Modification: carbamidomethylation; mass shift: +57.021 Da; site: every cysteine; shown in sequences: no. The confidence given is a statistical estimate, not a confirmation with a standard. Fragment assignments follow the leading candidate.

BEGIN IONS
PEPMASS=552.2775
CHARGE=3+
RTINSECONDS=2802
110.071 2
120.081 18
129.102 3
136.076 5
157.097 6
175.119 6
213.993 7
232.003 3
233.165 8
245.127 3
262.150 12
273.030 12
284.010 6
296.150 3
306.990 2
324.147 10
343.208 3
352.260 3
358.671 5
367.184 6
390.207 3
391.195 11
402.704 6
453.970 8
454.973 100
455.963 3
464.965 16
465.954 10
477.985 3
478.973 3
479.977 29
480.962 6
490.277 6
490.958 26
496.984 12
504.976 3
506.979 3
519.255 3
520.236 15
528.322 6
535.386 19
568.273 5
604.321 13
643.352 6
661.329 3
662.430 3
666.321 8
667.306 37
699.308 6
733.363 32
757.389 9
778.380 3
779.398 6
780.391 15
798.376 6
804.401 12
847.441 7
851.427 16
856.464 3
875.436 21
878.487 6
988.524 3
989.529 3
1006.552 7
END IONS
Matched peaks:
175.12	y_1
262.15	y_2
391.20	y_3
520.24	y_4
667.31	y_5
780.39	y_6
851.43	y_7
343.21	b_3
490.28	b_4
604.32	b_5
733.36	b_6
367.18	b_6^2
804.40	b_7
402.70	b_7^2
875.44	b_8
988.52	b_9
245.13	y_2-NH3
120.08	b_2-NH3^2
358.67	b_6-NH3^2
847.44	a_8
989.53	b_9 13C
First choice: RVSFNEAALFEQ[Deamidated]SR
Estimated probability: 99%
Mods: deamidation on Q12; Molecular formula: C72H111N21O24; Error: -0.2 ppm; Protein: Voltage-dependent calcium channel beta subunit-associated regulatory protein (CBARP, Q8N350); Protein positions: 131-144; Taxon: Homo sapiens; Residues the ladder does not order: R1-S3

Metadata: organism=Homo sapiens. Digest: trypsin. Precursor fragmentation: HCD.